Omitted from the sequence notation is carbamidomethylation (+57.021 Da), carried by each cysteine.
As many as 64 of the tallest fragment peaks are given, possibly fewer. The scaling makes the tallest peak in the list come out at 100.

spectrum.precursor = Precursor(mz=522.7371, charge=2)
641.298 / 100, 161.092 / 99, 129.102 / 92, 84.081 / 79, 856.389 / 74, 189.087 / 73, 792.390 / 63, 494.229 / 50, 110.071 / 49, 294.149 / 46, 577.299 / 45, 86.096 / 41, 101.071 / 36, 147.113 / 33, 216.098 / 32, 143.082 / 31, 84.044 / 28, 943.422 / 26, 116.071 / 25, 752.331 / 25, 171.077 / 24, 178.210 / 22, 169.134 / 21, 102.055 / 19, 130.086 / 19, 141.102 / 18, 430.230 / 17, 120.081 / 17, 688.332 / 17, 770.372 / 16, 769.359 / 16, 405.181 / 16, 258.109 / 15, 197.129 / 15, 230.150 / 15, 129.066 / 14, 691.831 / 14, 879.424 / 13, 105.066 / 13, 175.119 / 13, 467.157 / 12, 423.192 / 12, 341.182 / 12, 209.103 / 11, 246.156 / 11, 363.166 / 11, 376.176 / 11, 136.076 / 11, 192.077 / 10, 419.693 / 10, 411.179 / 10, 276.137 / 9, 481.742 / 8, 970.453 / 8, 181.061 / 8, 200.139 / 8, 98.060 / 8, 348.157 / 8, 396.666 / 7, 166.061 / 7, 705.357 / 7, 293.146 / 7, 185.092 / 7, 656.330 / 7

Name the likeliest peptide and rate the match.
TSSQFAEM(ox)K (prob. 0.99)

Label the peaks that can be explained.
641.30 is y5, 161.09 is a2, 129.10 is y1-H2O, 84.08 is imm(K-NH3), 856.39 is y7, 189.09 is b2, 792.39 is y7-CH4SO, 494.23 is y4, 294.15 is y2, 577.30 is y5-CH4SO, 101.07 is imm(Q), 147.11 is y1, 216.10 is int. SQ, 84.04 is imm(E-H2O), 943.42 is y8, 752.33 is y6-NH3, 171.08 is b2-H2O, 102.06 is imm(E), 130.09 is y1-NH3, 430.23 is y4-CH4SO, 120.08 is imm(F), 769.36 is y6, 405.18 is y3-H2O, 258.11 is b3-H2O, 230.15 is y2-CH4SO, 879.42 is y8-CH4SO, 423.19 is y3, 363.17 is int. SQF, 376.18 is y6-H2O^2, 419.69 is y7-H2O^2, 276.14 is y2-H2O, 348.16 is int. FAE, 705.36 is y6-CH4SO

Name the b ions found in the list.
b2.

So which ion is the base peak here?
That peak, m/z 641.298, is y5: the last 5 residues (FAEMK), charge 1+.

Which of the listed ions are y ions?
y1, y2, y3, y4, y5, y6, y7 and y8.